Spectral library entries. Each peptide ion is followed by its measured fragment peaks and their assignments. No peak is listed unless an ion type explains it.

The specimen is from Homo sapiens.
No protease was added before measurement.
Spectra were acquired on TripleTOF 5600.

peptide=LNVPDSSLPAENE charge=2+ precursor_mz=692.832
262.106 28 y2
327.201 11 b3
373.135 14 y3-H2O
391.149 10 y3
539.288 17 b5
542.216 36 y5-NH3
559.237 100 y5
713.347 19 b7
808.425 46 b8-H2O
826.436 87 b8
828.384 11 y8-H2O
994.509 21 b10
1058.473 49 y10
1123.560 9 b11
Certainty: secure